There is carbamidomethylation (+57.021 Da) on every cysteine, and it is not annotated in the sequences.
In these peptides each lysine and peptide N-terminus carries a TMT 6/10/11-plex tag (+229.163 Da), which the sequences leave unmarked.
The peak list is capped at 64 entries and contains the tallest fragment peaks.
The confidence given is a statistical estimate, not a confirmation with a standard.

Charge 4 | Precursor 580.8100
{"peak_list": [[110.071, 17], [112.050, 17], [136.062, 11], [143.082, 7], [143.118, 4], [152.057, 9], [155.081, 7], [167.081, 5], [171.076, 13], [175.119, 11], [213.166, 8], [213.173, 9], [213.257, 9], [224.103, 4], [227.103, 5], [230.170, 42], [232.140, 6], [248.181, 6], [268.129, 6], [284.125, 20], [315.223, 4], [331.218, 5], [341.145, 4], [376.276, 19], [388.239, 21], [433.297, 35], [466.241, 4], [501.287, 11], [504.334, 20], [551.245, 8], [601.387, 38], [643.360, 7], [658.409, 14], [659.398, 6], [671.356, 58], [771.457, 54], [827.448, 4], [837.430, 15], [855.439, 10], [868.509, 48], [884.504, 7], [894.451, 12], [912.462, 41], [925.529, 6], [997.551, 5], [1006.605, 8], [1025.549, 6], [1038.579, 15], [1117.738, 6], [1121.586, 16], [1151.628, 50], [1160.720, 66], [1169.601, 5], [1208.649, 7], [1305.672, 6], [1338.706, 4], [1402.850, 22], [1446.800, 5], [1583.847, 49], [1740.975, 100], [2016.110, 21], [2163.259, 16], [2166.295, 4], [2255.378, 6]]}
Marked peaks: 376.276 = y1 +K | 433.297 = y2 +G | 504.334 = y3 +A | 601.387 = y4 +P | 658.409 = y5 +G | 771.457 = y6 +P(ox) | 868.509 = y7 +P | 925.529 = y8 +G | 1038.579 = y9 +P(ox) | 1151.628 = y10 +P(ox) | 1208.649 = y11 +G | 331.218 = b1 +T | 388.239 = b2 +G | 501.287 = b3 +P(ox) | 671.356 = b5 +P(ox)G | 855.439 = b7 +PS | 912.462 = b8 +G | 1025.549 = b9 +I | 1169.601 = b11 +SG | 837.430 = b7-H2O | 894.451 = b8-H2O | 643.360 = a5 | 827.448 = a7 | 997.551 = a9 | 143.082 = internal GP(ox)-CO | 155.081 = internal GP | 171.076 = internal GP(ox) | 227.103 = internal P(ox)P(ox) | 268.129 = internal P(ox)GP | 284.125 = internal GP(ox)P(ox) | 341.145 = internal GP(ox)P(ox)G | 551.245 = internal P(ox)P(ox)GPP(ox)G | 230.170 = cleaved tag
Hits:
* TGP(ox)P(ox)GPSGISGP(ox)P(ox)GPP(ox)GPAGK (prob. 0.75)

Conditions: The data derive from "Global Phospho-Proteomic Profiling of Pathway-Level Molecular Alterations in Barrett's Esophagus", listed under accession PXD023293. This one is from Homo sapiens. Sample conditions: material: esophageal biopsy; multiplexed: Barrett's esophagus, paired adjacent normal and non-Barrett's control biopsies. The protein sample was treated with trypsin for digestion. Tandem mass spectra were obtained on Q Exactive HF-X. Processing: isotope clusters collapsed and converted to charge 1; other peaks left as measured.